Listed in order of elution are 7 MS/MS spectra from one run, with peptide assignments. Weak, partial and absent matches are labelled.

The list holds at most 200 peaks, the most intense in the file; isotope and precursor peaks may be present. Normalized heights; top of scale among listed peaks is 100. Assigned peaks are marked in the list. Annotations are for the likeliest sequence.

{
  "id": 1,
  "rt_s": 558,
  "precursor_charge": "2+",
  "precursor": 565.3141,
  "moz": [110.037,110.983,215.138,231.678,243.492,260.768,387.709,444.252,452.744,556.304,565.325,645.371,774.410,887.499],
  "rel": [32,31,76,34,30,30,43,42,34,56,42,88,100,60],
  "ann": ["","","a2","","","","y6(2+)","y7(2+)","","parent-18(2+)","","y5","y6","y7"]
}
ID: EIIEEVNRK (0.90)
Modifications: none | Precursor neutral mass: 1128.614 Da

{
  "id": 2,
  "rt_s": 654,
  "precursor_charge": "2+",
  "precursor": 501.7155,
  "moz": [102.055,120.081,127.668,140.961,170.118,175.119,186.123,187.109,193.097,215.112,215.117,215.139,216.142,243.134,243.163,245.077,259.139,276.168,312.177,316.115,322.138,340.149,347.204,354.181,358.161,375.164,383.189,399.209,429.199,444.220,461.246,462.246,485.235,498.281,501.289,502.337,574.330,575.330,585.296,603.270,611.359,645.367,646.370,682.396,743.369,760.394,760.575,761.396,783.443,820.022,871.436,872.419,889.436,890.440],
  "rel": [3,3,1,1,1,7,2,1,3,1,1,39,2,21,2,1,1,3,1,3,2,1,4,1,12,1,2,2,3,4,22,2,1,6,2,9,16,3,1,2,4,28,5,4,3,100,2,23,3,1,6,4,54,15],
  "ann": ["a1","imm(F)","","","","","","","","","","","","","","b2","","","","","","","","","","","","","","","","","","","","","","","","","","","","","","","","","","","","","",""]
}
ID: EDCVFDFK (0.60)
Precursor neutral mass: 1001.416 Da
Probable co-eluting peptide: IEDALNATR/2 at m/z 501.76, with 175.119 y1, 243.134 b2, 276.168 y2, 347.204 y3, 358.161 b3, 429.199 b4, 461.246 y4, 574.330 y5, 645.367 y6, 760.394 y7, 889.436 y8

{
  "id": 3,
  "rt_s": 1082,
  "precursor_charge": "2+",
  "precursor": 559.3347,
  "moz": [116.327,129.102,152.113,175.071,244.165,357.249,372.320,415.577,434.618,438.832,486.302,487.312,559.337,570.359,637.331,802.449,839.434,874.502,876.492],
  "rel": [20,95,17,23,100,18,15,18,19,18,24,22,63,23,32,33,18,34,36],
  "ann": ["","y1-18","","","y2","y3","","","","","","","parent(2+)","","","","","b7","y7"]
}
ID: KIIDQYIPK (0.90)
Modifications: none | Precursor neutral mass: 1116.655 Da

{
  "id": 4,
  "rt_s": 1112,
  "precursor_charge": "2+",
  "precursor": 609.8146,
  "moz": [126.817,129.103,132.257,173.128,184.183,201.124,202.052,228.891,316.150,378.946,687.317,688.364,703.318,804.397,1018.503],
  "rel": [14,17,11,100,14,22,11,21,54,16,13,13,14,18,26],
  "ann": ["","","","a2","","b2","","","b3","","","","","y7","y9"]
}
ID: SIDVIDNSKEV (0.90)
Modifications: none | Precursor neutral mass: 1217.615 Da

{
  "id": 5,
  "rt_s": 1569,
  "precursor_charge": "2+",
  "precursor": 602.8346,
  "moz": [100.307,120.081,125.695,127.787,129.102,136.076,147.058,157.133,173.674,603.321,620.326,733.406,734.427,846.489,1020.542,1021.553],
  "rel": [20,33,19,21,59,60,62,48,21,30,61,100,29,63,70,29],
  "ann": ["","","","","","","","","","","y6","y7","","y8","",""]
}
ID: SRDIITTVSGR (0.90)
Modifications: none | Precursor neutral mass: 1203.655 Da

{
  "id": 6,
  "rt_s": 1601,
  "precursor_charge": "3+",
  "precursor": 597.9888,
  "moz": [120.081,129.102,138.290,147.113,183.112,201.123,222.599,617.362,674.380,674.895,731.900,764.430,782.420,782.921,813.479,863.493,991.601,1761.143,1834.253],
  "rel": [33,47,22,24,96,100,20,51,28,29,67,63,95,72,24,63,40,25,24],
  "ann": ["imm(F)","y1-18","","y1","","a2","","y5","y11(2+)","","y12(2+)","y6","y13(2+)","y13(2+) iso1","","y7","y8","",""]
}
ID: EVTDENIKVFTQQLK (0.99)
Modifications: none | Precursor neutral mass: 1790.945 Da

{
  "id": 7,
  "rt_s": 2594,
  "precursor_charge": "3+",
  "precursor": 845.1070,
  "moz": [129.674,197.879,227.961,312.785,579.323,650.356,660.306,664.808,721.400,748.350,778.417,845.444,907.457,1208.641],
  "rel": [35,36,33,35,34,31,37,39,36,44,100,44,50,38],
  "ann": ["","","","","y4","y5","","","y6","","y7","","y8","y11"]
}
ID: IDGNPIRVSEMLSTLEGAAYIQR (0.90)
Modifications: none | Precursor neutral mass: 2532.299 Da

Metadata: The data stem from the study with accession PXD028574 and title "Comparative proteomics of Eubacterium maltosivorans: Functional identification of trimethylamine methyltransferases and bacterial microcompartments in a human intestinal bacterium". The sample analysed here came from Eubacterium maltosivorans. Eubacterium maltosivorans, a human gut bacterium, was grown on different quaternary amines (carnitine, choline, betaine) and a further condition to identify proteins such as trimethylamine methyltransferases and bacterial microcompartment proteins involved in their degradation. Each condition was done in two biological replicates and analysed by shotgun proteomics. Conditions of this sample: material: cells; medium: basal medium with 2.5 g/L peptone and 2.5 g/L yeast extract; treatment: carnitine; dose: 20 mM; time: late exponential phase. The digesting enzyme was trypsin. Mass spectrometer: Orbitrap Exploris 480. Fragmentation method: HCD.